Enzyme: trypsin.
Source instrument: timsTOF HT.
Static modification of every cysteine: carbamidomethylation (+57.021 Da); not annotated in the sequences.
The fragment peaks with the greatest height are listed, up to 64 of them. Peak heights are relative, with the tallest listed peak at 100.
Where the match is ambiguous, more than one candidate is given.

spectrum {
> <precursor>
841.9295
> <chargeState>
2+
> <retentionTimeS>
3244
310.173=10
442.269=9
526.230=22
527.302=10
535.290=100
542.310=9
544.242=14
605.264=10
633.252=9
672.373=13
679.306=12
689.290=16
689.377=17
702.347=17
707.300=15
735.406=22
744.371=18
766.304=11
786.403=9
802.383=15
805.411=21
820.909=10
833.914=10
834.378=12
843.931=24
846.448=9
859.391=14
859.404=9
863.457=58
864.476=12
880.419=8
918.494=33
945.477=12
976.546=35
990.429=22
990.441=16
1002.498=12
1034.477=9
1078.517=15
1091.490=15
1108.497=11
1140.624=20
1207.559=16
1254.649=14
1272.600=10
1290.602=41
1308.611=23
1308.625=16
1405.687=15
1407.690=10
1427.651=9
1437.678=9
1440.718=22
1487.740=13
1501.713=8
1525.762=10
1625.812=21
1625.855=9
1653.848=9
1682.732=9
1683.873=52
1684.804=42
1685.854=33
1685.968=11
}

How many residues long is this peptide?
A total of 13 residues.

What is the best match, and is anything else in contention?
EIWDYIQSLPQYK (almost certain, 99%)

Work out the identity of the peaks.
310.173 -> y2 +YK, 535.290 -> y4 +PQ, 735.406 -> y6 +SL, 863.457 -> y7 +Q, 976.546 -> y8 +I, 1254.649 -> y10 +DY, 1440.718 -> y11 +W, 544.242 -> b4, 707.300 -> b5 +Y, 846.448 -> y7-NH3, 526.230 -> b4-H2O, 689.290 -> b5-H2O, 802.383 -> b6-H2O, 679.306 -> a5, 442.269 -> internal IQSL